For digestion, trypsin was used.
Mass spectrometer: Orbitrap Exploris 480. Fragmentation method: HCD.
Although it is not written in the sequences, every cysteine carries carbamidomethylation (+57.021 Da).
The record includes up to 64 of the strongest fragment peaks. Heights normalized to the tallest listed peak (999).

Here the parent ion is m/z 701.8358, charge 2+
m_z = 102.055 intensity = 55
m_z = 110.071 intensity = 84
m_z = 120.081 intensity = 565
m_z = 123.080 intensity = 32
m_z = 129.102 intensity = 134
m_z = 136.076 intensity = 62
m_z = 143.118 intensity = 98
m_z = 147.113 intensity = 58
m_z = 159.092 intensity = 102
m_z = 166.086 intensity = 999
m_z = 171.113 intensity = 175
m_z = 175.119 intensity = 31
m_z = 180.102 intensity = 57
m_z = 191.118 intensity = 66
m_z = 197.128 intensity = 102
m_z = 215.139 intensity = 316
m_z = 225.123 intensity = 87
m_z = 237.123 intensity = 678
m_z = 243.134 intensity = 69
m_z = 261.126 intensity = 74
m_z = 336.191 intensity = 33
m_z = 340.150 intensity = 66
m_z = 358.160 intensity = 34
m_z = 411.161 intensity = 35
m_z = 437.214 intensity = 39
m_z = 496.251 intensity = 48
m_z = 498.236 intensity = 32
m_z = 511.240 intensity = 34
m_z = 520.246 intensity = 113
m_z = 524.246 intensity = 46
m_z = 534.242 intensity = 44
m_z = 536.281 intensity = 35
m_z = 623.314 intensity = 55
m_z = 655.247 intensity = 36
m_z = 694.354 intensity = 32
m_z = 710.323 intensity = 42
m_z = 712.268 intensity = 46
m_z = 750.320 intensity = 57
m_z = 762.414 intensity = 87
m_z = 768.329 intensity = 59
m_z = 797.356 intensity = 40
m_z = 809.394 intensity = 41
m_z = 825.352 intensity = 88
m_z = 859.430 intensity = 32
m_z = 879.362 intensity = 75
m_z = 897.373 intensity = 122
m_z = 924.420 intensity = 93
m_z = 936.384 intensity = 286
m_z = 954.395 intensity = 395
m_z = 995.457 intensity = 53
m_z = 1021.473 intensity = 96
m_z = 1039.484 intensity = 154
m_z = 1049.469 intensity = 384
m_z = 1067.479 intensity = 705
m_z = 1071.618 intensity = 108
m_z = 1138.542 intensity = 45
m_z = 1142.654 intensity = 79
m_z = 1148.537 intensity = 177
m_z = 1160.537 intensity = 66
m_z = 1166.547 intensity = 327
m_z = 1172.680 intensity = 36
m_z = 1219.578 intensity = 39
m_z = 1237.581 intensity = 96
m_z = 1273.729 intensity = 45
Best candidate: ELDWSHEGIVAF, 99%
PTMs: none
Precursor error: +0.4 ppm
Explained intensity: 77%
Cleavages seen: 9 of 11
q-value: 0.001
Measured neutral mass: 1401.657 Da
Termini: one end was not made by the enzyme
Order not shown by the fragments: E1-L2, S5-H6
Fragment ions: 166.09 y1 | 237.12 y2 | 336.19 y3 | 859.43 y8 | 1160.54 y10 | 243.13 b2 | 358.16 b3 | 768.33 b6 | 897.37 b7 | 954.40 b8 | 1067.48 b9 | 534.24 b9^2+ | 1166.55 b10 | 1237.58 b11 | 225.12 b2-H2O | 340.15 b3-H2O | 750.32 b6-H2O | 879.36 b7-H2O | 936.38 b8-H2O | 1049.47 b9-H2O | 1148.54 b10-H2O | 1219.58 b11-H2O | 102.06 a1 | 215.14 a2 | 1039.48 a9 | 143.12 int(GI-CO) | 171.11 int(GI) | 411.16 int(SHEG) | 437.21 int(HEGI) | 110.07 imm. H | 120.08 imm. F | 159.09 imm. W